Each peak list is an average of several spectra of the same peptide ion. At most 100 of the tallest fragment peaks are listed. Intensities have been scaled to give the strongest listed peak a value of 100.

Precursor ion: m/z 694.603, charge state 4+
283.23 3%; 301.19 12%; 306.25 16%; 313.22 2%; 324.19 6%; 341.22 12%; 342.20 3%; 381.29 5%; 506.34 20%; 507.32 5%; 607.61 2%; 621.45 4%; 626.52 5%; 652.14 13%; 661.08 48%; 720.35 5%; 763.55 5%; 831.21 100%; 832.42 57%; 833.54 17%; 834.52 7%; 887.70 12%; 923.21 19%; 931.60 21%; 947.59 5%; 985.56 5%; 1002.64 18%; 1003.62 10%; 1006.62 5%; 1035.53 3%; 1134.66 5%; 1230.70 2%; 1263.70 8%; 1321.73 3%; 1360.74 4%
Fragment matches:
- y2, 306.25
- y4, 506.34
- y8, 931.60
- y9, 1002.64
- y11, 1230.70
- b2, 301.19
- b5, 626.52
- b6, 763.55
- b8, 1006.62
- b9, 1134.66
- b10, 1263.70
- b11²⁺, 661.08
- b14²⁺, 831.21
- b15²⁺, 887.70
- b16²⁺, 923.21
- y9-NH3, 985.56
- b2-H2O, 283.23
- b11-H2O²⁺, 652.14
- y4 isotope, 507.32
- y9 isotope, 1003.62
Possible sequences:
- HYLVLHDQQEGPQDIAVNVLAEMR | secure, 99%
Modifications: none
Molecular formula: C121H191N35O38S
Monoisotopic mass: 2774.3810 Da
Explained intensity: 71%
Backbone bonds with an ion: 13 of 23
Order not fixed by the main ion series: H1-Y2, L3-L5, D7-Q8, P12-Q13, V17-L20, A21-E22, M23-R24

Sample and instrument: The biological material was derived from Zea mays. MS/MS fragmentation: HCD. Fragment masses are of low resolution, good to about 0.5 m/z.